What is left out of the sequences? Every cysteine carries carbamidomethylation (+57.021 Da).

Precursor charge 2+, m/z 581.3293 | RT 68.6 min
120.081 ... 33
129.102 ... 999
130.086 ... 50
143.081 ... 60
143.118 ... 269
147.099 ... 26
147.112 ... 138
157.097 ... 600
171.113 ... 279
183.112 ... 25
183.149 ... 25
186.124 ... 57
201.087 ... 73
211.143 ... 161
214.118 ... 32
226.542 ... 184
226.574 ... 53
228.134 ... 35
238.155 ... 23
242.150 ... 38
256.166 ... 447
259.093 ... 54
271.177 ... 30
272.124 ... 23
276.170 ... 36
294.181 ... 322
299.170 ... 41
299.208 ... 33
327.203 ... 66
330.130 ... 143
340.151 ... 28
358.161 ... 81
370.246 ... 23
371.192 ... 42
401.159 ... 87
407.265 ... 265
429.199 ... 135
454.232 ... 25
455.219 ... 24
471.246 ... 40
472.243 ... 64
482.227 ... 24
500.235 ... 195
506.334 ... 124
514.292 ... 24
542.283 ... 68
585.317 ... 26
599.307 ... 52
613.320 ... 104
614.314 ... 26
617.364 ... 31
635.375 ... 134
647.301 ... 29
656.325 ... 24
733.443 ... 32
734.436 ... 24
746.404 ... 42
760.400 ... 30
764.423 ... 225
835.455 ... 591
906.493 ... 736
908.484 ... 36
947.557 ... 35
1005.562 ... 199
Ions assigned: {"y1": 147.11, "y2": 294.18, "y3": 407.27, "y4": 506.33, "y5": 635.38, "y6": 764.42, "y7": 835.46, "y8": 906.49, "y9": 1005.56, "b2": 157.10, "b3": 256.17, "b4": 327.20, "b7": 656.33, "y1-NH3": 130.09, "y2-H2O": 276.17, "y5-H2O": 617.36, "y6-H2O": 746.40, "b3-H2O": 238.16, "a2": 129.10, "a4": 299.21, "internal-AA": 143.08, "internal-VA-CO": 143.12, "internal-VA": 171.11, "internal-AE": 201.09, "internal-VAA": 242.15, "internal-EE": 259.09, "internal-AAE": 272.12, "internal-AEE": 330.13, "internal-EEV-H2O": 340.15, "internal-EEV": 358.16, "internal-VAAE": 371.19, "internal-AEEV": 429.20, "internal-EEVL": 471.25, "Imm-F": 120.08}
Hits:
* GVVAAEEVLFK (prob. 0.99)
PTMs: none
Elemental formula: C54H88N12O16
Calculated mass: 1160.6441 Da
Backbone bonds with an ion: 9 of 10
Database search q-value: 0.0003
Source protein: Serine-pyruvate aminotransferase/archaeal aspartate aminotransferase (Ferpe_0342, H9UAE0)
Protein positions: 366-376
Species: Fervidobacterium pennivorans
Order not fixed by the main ion series: G1-V2

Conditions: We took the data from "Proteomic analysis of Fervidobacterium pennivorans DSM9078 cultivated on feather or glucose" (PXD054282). The sample analysed here came from Fervidobacterium pennivorans DSM 9078. Conditions of this sample: strain: DSM 9078; genome: CP003260. Digest: trypsin. The data come from Orbitrap Exploris 480.